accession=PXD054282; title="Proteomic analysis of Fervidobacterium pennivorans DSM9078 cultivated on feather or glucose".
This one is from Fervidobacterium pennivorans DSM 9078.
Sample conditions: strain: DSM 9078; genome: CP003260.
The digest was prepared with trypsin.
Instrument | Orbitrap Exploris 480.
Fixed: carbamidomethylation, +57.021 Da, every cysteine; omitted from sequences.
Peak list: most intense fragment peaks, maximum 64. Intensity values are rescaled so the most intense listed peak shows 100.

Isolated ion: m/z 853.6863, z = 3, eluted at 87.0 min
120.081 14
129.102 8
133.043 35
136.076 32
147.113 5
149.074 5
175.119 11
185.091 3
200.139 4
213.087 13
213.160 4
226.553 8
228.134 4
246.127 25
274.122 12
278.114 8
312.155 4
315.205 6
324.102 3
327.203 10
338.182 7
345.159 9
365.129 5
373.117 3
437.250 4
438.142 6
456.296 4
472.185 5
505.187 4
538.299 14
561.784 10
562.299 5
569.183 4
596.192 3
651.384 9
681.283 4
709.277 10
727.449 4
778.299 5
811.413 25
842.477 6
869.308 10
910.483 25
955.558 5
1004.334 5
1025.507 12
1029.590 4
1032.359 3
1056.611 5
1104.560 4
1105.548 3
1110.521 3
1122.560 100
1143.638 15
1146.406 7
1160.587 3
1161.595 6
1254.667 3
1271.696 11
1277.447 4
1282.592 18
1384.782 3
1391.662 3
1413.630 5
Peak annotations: 175.119 (y1+), 338.182 (y2+), 437.250 (y3+), 538.299 (y4+), 651.384 (y5+), 811.413 (y6+), 910.483 (y7+), 1025.507 (y8+), 1122.560 (y9+), 561.784 (y9++), 1282.592 (y10+), 1413.630 (y11+), 274.122 (b2+), 345.159 (b3+), 505.187 (b4+), 709.277 (b6+), 869.308 (b7+), 1146.406 (b9+), 1277.447 (b10+), 1104.560 (y9-H2O+), 133.043 (a1+), 246.127 (a2+), 681.283 (a6+), 185.091 (PD-CO internal), 213.087 (PD internal), 278.114 (YN internal), 312.155 (PDV internal), 324.102 (CY internal), 365.129 (CGF internal), 373.117 (CPD internal), 438.142 (CYN internal), 472.185 (CPDV internal), 569.183 (CYNM internal), 120.081 (immonium F), 136.076 (immonium Y)
Call: CIACGFCYNMCPDVCITVYR
Certainty: 0.99
Modifications: only the fixed ones | Formula: C107H163N29O32S6 | Precursor mass error: +1.1 ppm | Share of listed intensity explained: 75% | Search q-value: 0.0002 | Protein: NADH:ubiquinone oxidoreductase chain I-like protein (Ferpe_0348, H9UAE6) | Location: 52-71